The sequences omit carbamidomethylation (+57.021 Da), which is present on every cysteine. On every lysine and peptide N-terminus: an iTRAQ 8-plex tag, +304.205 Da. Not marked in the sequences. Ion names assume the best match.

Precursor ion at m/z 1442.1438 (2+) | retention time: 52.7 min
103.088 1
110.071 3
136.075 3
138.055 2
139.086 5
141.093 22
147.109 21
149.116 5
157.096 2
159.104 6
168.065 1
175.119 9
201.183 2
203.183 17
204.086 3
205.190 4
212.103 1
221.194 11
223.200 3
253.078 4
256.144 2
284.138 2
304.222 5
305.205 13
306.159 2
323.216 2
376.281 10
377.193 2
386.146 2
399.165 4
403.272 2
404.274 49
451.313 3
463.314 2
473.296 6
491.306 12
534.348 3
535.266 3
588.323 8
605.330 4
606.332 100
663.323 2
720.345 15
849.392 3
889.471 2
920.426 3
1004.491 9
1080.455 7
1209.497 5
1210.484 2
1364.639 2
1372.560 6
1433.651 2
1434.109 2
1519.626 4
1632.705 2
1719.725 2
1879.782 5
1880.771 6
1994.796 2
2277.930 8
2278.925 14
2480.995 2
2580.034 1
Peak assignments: imm(Y) 136.075 | y1 175.119 | internal PW-CO 256.144 | internal PW 284.138 | y2 306.159 | a1 376.281 | y3 377.193 | internal DPW 399.165 | b1 404.274 | a2 463.314 | b2-H2O 473.296 | b2 491.306 | y5 535.266 | b3-H2O 588.323 | b3 606.332 | y7 663.323 | y8 720.345 | y9 849.392 | b5 889.471 | y10 920.426 | b6 1004.491 | y11 1080.455 | y12 1209.497 | b9 1364.639 | y13 1372.560 | y14 1519.626 | y15 1632.705 | y16 1719.725 | y17 1879.782 | y17 isotope 1880.771 | y18 1994.796 | b17 2277.930 | b17 isotope 2278.925
Likeliest peptide: VSDPWDCSLFYECAEGGAGTAMR [confident]
Molecular formula: C116[13C]7H183N32[15N]O41S3; Calculated mass: 2882.2617 Da; Intensity explained: 66%; Bonds covered: 20 of 22; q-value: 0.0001; From protein: Peritrophin-44-like protein (C7M84_000706, A0A423TVS6); Protein positions: 103-125; Organism: Penaeus vannamei; Precursor neutral mass: 2882.273 Da; Residues whose order the peaks leave open: P4-W5, G19-T20

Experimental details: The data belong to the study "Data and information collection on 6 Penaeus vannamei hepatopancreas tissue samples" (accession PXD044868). Species of origin: Penaeus vannamei. Sample conditions: material: hepatopancreas; treatment: white spot syndrome virus infection; time: 12 h post infection. Digestion was done with trypsin. Instrument of acquisition: Q Exactive HF.